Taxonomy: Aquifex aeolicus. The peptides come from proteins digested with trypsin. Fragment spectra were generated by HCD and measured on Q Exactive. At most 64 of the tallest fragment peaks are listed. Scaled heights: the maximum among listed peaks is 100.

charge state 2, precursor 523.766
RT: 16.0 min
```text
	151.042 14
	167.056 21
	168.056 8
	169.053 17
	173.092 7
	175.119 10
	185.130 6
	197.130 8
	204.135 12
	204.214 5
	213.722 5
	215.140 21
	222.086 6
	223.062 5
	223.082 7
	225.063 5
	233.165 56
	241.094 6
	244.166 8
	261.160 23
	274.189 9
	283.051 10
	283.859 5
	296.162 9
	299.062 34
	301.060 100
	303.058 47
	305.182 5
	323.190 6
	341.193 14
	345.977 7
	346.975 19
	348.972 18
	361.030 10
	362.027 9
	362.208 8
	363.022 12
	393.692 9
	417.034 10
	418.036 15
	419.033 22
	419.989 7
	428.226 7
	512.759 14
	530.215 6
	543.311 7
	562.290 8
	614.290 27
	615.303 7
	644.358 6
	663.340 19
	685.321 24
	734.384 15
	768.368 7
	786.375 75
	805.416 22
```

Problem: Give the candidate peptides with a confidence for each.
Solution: FLTAGESHGK
Est. probability: 99%

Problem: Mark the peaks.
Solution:
y2	204.14
a2	233.17
b2	261.16
y3	341.19
b3	362.21
y8++	393.69
y4	428.23
y6	614.29
y7	685.32
y8-H2O	768.37
y8	786.38

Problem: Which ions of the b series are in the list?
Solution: b2 and b3.